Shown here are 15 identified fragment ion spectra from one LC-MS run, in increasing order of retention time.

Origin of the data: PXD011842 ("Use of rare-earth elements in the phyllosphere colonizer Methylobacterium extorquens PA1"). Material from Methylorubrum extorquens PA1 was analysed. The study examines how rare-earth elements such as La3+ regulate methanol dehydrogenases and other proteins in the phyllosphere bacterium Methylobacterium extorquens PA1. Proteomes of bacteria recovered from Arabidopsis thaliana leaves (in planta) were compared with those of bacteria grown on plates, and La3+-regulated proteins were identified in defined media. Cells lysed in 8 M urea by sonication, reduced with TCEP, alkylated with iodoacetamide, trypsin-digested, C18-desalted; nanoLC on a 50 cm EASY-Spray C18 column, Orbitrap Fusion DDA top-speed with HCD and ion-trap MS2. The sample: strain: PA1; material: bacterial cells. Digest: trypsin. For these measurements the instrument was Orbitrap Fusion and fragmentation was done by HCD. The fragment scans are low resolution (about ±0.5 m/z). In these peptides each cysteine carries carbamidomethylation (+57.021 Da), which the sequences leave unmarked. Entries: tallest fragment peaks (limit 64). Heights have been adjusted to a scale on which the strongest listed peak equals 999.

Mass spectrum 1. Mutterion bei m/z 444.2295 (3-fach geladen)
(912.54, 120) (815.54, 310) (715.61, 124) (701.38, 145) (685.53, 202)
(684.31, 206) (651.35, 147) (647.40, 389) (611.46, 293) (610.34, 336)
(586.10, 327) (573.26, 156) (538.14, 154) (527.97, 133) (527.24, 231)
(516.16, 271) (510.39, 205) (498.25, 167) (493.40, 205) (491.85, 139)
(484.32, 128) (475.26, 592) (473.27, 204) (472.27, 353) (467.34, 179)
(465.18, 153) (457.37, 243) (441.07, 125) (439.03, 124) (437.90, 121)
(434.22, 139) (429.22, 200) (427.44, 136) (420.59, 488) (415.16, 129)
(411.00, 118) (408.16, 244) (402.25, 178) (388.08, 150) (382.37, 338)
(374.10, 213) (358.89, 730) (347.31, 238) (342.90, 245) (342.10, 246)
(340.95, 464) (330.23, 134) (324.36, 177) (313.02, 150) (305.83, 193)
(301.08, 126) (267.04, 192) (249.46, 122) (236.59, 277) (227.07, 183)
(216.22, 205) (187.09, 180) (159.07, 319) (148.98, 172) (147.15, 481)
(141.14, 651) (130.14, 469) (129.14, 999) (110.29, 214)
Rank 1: ADSKNPAHYSIK (prob. 99%)
Cleavages seen: 8 of 11
Precursor neutral mass: 1329.667 Da
Order not shown by the fragments: S3-K4, P6-A7, S10-I11
Marked peaks: y1-H2O = 129.14, y11+++ = 420.59, y1 = 147.15, y5 = 647.40, y10+++ = 382.37, a2 = 159.07, y7 = 815.54, y3 = 347.31, b10-H2O++ = 527.24, b7 = 684.31, y4 = 510.39, b2 = 187.09, b4 = 402.25, y5++ = 324.36, b5-H2O = 498.25, y6-NH3 = 701.38, y3-NH3 = 330.23, y8-NH3 = 912.54

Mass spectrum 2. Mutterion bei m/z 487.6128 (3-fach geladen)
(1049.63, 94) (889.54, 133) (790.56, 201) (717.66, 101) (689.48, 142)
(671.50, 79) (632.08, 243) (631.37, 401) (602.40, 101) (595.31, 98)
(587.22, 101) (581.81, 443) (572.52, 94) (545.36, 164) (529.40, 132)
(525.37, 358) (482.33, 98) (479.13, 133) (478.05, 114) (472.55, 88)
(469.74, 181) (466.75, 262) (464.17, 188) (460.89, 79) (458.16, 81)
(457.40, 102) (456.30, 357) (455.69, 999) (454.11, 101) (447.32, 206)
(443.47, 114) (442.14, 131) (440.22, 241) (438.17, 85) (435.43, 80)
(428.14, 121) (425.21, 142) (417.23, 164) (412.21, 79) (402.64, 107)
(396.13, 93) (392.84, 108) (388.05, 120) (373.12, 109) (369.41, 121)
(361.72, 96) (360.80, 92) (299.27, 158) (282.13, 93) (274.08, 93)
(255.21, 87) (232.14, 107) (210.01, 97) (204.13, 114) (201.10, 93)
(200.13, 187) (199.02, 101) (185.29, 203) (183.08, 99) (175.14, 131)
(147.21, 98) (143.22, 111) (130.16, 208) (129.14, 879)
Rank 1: AKVLCVTSGKGGVGK (prob. 99%)
Cleavages seen: 11 of 14
Protein match: Septum site-determining protein MinD (minD, A0A1S1P9K6)
Precursor neutral mass: 1459.817 Da
Order not shown by the fragments: A1-K2, G11-V13
Marked peaks: y1-H2O = 129.14, y12++ = 581.81, y13++ = 631.37, y11++ = 525.37, y9 = 790.56, b2 = 200.13, y5 = 417.23, y6 = 545.36, b3 = 299.27, y8 = 689.48, y10 = 889.54, y2 = 204.13, y7 = 602.40, y1 = 147.21, y11 = 1049.63, b4 = 412.21, b6 = 671.50

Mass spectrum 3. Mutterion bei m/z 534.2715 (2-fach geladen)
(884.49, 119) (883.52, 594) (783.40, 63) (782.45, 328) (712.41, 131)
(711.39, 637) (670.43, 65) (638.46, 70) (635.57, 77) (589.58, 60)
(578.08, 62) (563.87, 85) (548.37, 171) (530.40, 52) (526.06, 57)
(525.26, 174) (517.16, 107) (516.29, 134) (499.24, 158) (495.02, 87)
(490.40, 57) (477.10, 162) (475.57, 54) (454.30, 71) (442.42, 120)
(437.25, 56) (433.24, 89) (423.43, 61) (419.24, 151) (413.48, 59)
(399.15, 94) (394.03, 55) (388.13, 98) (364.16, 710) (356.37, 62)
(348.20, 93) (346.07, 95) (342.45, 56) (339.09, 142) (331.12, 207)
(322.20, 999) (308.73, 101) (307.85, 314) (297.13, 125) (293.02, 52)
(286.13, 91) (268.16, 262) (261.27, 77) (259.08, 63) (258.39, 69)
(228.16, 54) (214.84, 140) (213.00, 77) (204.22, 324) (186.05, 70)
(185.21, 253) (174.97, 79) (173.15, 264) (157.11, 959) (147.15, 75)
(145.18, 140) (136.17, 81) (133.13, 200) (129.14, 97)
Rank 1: AITAYEASGGK (prob. 99%)
Cleavages seen: 9 of 10
Precursor neutral mass: 1066.528 Da
Order not shown by the fragments: A1-I2
Marked peaks: a2 = 157.11, y7 = 711.39, y9 = 883.52, y8 = 782.45, y2 = 204.22, b3-H2O = 268.16, b2 = 185.21, prec-H2O++ = 525.26, y6 = 548.37, y5 = 419.24, y7 isotope = 712.41, y9++ = 442.42, y9 isotope = 884.49, y1-H2O = 129.14, y4 = 348.20, b3 = 286.13, Y immonium = 136.17, y3 = 261.27, y1 = 147.15, a3 = 258.39, y8 isotope = 783.40, y7++ = 356.37, y6-H2O = 530.40

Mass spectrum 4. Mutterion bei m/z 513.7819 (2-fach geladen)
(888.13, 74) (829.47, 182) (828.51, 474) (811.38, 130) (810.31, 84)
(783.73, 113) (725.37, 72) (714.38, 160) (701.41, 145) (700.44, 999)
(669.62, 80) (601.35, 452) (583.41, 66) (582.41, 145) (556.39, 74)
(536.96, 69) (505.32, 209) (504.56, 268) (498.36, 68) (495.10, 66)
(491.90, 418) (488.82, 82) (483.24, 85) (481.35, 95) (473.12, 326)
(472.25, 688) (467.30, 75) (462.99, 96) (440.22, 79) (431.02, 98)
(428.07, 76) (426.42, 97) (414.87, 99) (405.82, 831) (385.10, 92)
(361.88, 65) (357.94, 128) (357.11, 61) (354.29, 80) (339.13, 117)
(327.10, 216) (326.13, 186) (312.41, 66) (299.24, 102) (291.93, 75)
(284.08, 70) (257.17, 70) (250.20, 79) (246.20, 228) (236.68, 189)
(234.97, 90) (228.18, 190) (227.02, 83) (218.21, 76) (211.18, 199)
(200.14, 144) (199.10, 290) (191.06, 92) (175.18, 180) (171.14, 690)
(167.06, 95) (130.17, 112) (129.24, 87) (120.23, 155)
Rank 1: VVQVEPEAR (prob. 99%)
Cleavages seen: 6 of 8
Precursor neutral mass: 1025.549 Da
Order not shown by the fragments: P6-E7
Marked peaks: y6 = 700.44, y7-H2O++ = 405.82, a2 = 171.14, y4 = 472.25, y7 = 828.51, y5 = 601.35, b2 = 199.10, y2 = 246.20, b3 = 327.10, y2-H2O = 228.18, y4++ = 236.68, y7 isotope = 829.47, y1 = 175.18, y6 isotope = 701.41, a3 = 299.24, y7++ = 414.87, b4 = 426.42

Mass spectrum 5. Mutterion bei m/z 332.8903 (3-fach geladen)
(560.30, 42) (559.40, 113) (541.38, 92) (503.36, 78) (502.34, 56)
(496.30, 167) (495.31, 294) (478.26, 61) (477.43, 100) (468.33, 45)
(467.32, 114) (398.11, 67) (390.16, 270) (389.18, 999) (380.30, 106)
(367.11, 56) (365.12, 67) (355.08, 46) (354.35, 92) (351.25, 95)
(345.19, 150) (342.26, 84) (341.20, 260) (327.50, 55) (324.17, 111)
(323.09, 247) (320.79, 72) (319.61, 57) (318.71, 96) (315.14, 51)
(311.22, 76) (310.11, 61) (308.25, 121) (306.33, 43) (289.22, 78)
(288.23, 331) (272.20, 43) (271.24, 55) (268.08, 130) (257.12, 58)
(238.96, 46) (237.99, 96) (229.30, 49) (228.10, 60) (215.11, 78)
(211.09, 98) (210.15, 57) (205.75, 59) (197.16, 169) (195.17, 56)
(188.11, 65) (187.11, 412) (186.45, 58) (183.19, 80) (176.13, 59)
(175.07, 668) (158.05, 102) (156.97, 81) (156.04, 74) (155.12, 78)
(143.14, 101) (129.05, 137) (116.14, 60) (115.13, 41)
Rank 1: KVIPGITIR (prob. 99%)
Cleavages seen: 7 of 8
Protein match: Chorismate synthase (aroC, A9W6U7)
Precursor neutral mass: 995.649 Da
Order not shown by the fragments: K1-V2
Marked peaks: y3 = 389.18, y1 = 175.07, y2 = 288.23, b5 = 495.31, y3 isotope = 390.16, b3 = 341.20, y5 = 559.40, y1-NH3 = 158.05, b2 = 228.10, b2-H2O = 210.15, y4 = 502.34, y5 isotope = 560.30

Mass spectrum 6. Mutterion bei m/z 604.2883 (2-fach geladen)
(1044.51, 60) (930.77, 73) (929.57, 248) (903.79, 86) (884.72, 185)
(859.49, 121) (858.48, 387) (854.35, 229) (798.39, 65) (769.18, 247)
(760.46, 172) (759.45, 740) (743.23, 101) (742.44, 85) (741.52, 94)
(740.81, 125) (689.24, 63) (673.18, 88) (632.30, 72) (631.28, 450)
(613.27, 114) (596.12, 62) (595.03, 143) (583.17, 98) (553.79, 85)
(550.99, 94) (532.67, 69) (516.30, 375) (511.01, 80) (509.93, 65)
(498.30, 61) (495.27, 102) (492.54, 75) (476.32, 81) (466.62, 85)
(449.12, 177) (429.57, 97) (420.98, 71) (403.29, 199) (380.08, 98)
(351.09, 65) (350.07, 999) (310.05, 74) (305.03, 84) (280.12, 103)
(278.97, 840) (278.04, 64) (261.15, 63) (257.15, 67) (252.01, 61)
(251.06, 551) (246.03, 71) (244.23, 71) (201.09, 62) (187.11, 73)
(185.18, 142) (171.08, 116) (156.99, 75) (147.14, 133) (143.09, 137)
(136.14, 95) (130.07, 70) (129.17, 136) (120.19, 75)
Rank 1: DYAVQDLGNGR (prob. 99%)
Cleavages seen: 6 of 10
Protein match: Small ribosomal subunit protein uS8 (rpsH, A0A1S1PAI5)
Precursor neutral mass: 1206.562 Da
Order not shown by the fragments: D1-Y2, G8-R11
Marked peaks: b3 = 350.07, b2 = 278.97, y7 = 759.45, a2 = 251.06, y6 = 631.28, y8 = 858.48, y5 = 516.30, y9 = 929.57, y4 = 403.29, b4 = 449.12, y7 isotope = 760.46, y8 isotope = 859.49, y6-H2O = 613.27, Y immonium = 136.14, y1-H2O = 156.99, y9 isotope = 930.77, y6 isotope = 632.30, b3 isotope = 351.09, b2-H2O = 261.15, y5-H2O = 498.30

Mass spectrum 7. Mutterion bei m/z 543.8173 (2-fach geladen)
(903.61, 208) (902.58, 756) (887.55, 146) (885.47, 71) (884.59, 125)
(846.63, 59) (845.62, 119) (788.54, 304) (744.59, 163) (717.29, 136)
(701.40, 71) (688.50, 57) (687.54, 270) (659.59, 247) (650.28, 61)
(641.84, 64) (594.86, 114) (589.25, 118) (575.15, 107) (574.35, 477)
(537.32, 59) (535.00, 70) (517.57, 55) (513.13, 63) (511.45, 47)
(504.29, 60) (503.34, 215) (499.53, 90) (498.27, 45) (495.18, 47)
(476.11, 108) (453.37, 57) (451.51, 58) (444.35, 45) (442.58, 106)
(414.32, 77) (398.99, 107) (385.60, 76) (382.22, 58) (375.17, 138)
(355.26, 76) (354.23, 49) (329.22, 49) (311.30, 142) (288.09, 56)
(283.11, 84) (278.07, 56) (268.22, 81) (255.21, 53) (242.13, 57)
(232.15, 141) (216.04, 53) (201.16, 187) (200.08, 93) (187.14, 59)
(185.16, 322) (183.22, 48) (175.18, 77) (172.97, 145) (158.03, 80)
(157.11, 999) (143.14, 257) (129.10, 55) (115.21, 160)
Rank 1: ALGGTLAQSLR (prob. 99%)
Cleavages seen: 8 of 10
Protein match: Bifunctional purine biosynthesis protein PurH (purH, A0AAX3W8S3)
Precursor neutral mass: 1085.620 Da
Order not shown by the fragments: A1-L2, S9-L10
Marked peaks: a2 = 157.11, y9 = 902.58, y5 = 574.35, b2 = 185.16, y7 = 788.54, y6 = 687.54, y4 = 503.34, y9 isotope = 903.61, y3 = 375.17, y9-H2O or a10 = 884.59, y8 = 845.62, y5 isotope = 575.15, y10-H2O++ = 499.53, y1 = 175.18, prec-H2O++ = 535.00, y4 isotope = 504.29, y8 isotope = 846.63, b5-H2O = 382.22, y6 isotope = 688.50, b3 = 242.13

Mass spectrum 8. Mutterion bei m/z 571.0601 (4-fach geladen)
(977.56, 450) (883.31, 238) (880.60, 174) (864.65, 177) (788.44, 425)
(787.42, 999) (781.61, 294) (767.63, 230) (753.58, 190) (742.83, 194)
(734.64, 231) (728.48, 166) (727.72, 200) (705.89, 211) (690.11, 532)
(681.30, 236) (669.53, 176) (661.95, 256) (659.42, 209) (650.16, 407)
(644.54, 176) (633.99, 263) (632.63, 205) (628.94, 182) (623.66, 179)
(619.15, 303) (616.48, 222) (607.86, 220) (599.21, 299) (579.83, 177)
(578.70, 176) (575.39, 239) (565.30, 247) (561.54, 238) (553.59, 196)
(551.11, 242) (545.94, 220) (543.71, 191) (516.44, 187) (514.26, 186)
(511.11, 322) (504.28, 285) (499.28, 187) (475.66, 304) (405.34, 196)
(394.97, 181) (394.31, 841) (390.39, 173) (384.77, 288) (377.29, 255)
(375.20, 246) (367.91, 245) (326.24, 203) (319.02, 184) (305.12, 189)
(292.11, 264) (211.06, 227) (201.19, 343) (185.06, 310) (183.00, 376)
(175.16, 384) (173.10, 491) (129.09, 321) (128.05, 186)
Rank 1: VTGFLGADKAKPVPIPDAEAER (prob. 99%)
Cleavages seen: 6 of 21
Protein match: Transcription termination/antitermination protein NusG (nusG, A0A1S1P0P0)
Precursor neutral mass: 2280.211 Da
Order not shown by the fragments: V1-T2, G3-F4, L5-I15, P16-A18, A20-E21
Marked peaks: y7 = 787.42, y7++ = 394.31, a2 = 173.10, y7 isotope = 788.44, y1 = 175.16, b2 = 201.19, y4 = 504.28, b13-H2O++ = 633.99, a4 = 377.29, y3 = 375.20, b6 or y5 = 575.39, b4 = 405.34, y9++ or b15+++ = 499.28, b18-H2O++ = 880.60

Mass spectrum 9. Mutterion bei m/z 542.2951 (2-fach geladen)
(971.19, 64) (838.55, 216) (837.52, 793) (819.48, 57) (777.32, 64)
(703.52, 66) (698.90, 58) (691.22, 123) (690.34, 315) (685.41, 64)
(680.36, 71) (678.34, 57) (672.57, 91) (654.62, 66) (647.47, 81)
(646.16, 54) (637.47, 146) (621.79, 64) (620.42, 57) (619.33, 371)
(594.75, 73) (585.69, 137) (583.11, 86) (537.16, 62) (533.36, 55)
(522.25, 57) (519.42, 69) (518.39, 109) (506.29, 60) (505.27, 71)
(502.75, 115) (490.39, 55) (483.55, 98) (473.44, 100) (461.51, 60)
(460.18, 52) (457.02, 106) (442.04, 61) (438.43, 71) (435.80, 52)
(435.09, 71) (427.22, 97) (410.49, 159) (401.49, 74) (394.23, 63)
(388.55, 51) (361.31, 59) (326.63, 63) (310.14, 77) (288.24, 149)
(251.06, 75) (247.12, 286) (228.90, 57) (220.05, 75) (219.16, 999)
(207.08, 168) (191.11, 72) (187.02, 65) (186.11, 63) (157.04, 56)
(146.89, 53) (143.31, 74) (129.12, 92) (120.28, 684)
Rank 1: FVFATTEIR (prob. 99%)
Cleavages seen: 5 of 8
Protein match: DNA polymerase III subunit gamma/tau (dnaX, A0AAX3WK65)
Precursor neutral mass: 1082.576 Da
Order not shown by the fragments: F1-V2, T6-E7, I8-R9
Marked peaks: a2 = 219.16, y7 = 837.52, y5 = 619.33, y6 = 690.34, b2 = 247.12, y7 isotope = 838.55, y2 = 288.24, y6 isotope = 691.22, y4 = 518.39, y5++ = 310.14, b3 = 394.23, y5 isotope = 620.42, y7-H2O = 819.48, y1-H2O = 157.04, prec-H2O++ = 533.36

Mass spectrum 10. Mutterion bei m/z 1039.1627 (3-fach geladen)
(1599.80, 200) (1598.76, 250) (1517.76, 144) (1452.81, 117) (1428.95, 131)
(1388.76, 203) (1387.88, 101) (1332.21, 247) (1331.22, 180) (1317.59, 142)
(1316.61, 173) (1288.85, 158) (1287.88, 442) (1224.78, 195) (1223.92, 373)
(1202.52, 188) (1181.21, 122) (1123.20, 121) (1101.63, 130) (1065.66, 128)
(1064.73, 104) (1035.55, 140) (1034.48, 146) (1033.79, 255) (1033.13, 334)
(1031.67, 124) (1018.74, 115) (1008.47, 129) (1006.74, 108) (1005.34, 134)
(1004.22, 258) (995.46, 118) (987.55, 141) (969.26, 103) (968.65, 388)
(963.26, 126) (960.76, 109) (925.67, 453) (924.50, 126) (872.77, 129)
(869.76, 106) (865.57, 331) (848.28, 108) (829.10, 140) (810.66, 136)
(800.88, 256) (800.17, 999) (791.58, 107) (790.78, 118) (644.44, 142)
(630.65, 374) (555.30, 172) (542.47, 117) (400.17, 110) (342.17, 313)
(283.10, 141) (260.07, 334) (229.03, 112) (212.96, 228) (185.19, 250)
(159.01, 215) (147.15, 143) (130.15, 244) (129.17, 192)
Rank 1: LVELSKSDDNWVMPGKNYDSNNFSDLK (prob. 99%)
Cleavages seen: 15 of 26
Precursor neutral mass: 3114.466 Da
Order not shown by the fragments: L1-V2, S7-D9, P14-K16, Y18-D19, S20-D25
Marked peaks: y14++ = 800.17, y24+++ = 925.67, y22++ = 1287.88, y25+++ = 968.65, y21++ = 1223.92, y2 = 260.07, prec-H2O+++ = 1033.13, y15++ = 865.57, b3 = 342.17, a2 = 185.19, y14 = 1598.76, y1-NH3 = 130.15, b2 = 212.96, W immonium = 159.01, y14 isotope = 1599.80, y1-H2O = 129.17, y10 = 1202.52, y23++ = 1331.22, y11 = 1316.61, b13 = 1517.76, y1 = 147.15, b11++ = 644.44, y11 isotope = 1317.59, b9 = 987.55, b25++ = 1428.95, b10 = 1101.63, y17++ = 1008.47, y8 = 924.50, b5 or b10-H2O++ = 542.47, y24++ = 1387.88

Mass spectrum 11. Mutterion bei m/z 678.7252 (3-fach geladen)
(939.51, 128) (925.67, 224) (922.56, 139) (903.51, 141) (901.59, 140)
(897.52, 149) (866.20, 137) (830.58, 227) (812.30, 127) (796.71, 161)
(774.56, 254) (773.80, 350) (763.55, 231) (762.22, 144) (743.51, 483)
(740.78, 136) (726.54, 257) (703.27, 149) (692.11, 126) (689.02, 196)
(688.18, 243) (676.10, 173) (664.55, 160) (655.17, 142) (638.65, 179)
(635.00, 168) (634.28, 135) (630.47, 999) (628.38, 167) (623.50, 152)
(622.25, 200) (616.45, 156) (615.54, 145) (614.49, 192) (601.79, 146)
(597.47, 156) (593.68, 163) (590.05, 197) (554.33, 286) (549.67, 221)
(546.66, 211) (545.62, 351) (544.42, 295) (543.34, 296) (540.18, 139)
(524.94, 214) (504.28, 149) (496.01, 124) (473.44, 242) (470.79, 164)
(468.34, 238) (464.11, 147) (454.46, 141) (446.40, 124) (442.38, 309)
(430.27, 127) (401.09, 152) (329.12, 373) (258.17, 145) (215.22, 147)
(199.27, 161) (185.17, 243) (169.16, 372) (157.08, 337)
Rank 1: ALPAIEKAPEVTALSTLPGR (prob. 90%)
Cleavages seen: 7 of 19
Protein match: Dual-specificity RNA methyltransferase RlmN (rlmN, A9W383)
Precursor neutral mass: 2033.154 Da
Order not shown by the fragments: A1-L2, P3-P9, E10-A13, P18-R20
Marked peaks: y6 = 630.47, y7 = 743.51, y3 = 329.12, a2 or y1-H2O = 157.08, y4 = 442.38, y5 = 543.34, b2 = 185.17, y18++ = 925.67, y9-H2O = 897.52, b9++ = 446.40

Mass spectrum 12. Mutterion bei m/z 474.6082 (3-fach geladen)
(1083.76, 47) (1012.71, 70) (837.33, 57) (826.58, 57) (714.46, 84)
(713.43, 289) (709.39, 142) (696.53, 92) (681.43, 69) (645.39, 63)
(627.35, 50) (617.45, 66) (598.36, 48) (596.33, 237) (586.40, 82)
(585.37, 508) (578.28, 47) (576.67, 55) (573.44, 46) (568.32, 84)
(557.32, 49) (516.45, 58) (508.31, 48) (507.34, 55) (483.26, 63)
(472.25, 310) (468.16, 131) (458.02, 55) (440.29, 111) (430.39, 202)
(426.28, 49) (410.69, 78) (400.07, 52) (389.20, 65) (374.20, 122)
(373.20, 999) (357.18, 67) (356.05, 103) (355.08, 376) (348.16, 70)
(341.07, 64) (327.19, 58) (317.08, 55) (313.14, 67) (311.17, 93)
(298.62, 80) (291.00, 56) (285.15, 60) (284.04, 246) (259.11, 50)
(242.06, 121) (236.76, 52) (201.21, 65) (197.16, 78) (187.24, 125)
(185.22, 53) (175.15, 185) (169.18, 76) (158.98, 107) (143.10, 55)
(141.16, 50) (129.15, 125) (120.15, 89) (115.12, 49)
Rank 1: AGLPADAIQLVPTR (prob. 99%)
Cleavages seen: 10 of 13
Protein match: Gamma-glutamyl phosphate reductase (proA, A9W6Q2)
Precursor neutral mass: 1420.803 Da
Order not shown by the fragments: A1-G2, D6-A7, P12-T13
Marked peaks: y3 = 373.20, y5 = 585.37, b8++ = 355.08, y4 = 472.25, y6 = 713.43, b7 = 596.33, y1 = 175.15, b8 = 709.39, b2 = 129.15, y3++ = 187.24, y3 isotope = 374.20, b3 = 242.06, y8-H2O++ = 440.29, a4 = 311.17, y6 isotope = 714.46, y5-NH3 = 568.32, y5 isotope = 586.40, b7++ = 298.62, y9 = 1012.71, y7 = 826.58, b9 = 837.33, y4++ = 236.76, y2-NH3 = 259.11, b7-H2O = 578.28, y10 = 1083.76

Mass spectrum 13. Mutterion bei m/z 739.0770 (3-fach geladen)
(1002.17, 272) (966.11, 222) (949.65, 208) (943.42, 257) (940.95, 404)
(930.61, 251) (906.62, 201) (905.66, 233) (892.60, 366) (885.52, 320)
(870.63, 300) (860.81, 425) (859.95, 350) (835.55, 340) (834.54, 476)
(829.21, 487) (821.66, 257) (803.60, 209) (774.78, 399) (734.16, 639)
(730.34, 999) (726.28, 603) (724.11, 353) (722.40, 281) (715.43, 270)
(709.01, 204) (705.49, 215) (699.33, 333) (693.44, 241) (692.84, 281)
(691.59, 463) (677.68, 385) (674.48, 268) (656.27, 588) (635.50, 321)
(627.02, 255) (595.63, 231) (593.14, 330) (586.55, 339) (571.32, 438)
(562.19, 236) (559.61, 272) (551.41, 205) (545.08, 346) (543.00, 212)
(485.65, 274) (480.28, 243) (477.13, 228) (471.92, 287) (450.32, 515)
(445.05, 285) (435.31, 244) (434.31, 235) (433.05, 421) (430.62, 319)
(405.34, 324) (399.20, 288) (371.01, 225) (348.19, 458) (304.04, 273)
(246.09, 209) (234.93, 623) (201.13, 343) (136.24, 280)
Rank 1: LGYVPLTDAAPVIAAAELGFAR (prob. 90%)
Cleavages seen: 6 of 21
Protein match: ABC transporter substrate-binding protein (KEC54_25830, A0AAX3WGT4)
Precursor neutral mass: 2214.209 Da
Order not shown by the fragments: L1-A9, A10-P11, V12-I13, A15-L18, G19-F20, A21-R22
Marked peaks: b13++ = 656.27, y4 = 450.32, y8 = 834.54, b14++ = 691.59, Y immonium = 136.24, y11++ = 559.61, y6-H2O = 674.48, b9 = 930.61, y9 = 905.66, y2 = 246.09

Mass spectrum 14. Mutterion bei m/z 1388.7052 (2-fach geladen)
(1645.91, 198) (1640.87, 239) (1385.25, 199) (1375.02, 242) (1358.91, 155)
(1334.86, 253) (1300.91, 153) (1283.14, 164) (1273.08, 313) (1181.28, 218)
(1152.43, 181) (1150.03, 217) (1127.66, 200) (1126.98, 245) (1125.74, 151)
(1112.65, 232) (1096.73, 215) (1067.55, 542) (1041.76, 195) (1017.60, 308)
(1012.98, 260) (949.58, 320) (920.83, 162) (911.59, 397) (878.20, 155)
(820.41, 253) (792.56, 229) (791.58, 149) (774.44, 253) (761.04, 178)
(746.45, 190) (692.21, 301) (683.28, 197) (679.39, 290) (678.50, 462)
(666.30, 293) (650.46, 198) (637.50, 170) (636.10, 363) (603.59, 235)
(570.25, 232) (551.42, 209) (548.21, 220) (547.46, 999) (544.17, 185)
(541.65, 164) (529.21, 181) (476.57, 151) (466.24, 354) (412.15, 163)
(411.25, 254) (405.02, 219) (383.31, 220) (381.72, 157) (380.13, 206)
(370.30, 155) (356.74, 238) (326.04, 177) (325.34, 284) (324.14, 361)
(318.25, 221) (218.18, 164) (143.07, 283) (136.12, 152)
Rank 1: GLSLDGSAPLLLYGYGSYGTLMPAGFR (prob. 90%)
Cleavages seen: 8 of 26
Protein match: Peptidase S9, prolyl oligopeptidase (TK0001_6017, A0A2N9AZ34)
Precursor neutral mass: 2775.396 Da
Order not shown by the fragments: G1-L10, G14-S17, G19-T20, P23-R27
Marked peaks: y5 = 547.46, y6 = 678.50, b10 = 911.59, y9 = 949.58, a2 = 143.07, y7-NH3 = 774.44, y15++ = 820.41, y10 = 1112.65, b8-H2O = 683.28, b13 = 1300.91, Y immonium = 136.12, y7 = 791.58

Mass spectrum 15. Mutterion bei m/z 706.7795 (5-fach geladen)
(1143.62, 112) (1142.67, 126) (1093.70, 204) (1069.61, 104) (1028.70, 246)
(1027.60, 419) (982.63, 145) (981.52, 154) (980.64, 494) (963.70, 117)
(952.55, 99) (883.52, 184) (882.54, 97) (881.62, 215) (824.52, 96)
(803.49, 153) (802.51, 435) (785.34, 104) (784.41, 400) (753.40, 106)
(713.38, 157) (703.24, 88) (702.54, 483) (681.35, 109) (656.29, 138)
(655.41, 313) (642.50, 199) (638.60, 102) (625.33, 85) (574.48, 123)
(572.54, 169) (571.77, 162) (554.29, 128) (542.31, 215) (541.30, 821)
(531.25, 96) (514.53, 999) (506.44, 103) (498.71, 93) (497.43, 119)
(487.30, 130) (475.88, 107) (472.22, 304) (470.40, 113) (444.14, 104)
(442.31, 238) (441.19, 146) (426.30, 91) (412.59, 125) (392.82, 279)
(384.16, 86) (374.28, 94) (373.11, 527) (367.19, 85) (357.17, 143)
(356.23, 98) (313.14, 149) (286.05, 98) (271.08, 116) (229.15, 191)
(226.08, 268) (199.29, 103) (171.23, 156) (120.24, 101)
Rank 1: AAGLALQQAGVIPASTDVAAAVEGLIDPQFNPAPTR (prob. 90%)
Cleavages seen: 13 of 35
Precursor neutral mass: 3528.861 Da
Order not shown by the fragments: A1-L6, P13-I26, P28-Q29, P32-A33, P34-R36
Marked peaks: y9++ = 514.53, y5 = 541.30, y3 = 373.11, b11 = 980.64, y7 = 802.51, y9 = 1027.60, y6 = 655.41, y9 isotope = 1028.70, b10 = 881.62, y5 isotope = 542.31, b12 = 1093.70, b11 isotope = 981.52, y7 isotope = 803.49, y6 isotope = 656.29, y10 = 1142.67, b6 = 497.43, y10 isotope = 1143.62, b8 = 753.40, F immonium = 120.24, b10 isotope = 882.54, b9 = 824.52, y3 isotope = 374.28, y4-H2O = 426.30, prec-H2O^5 = 703.24, b7 = 625.33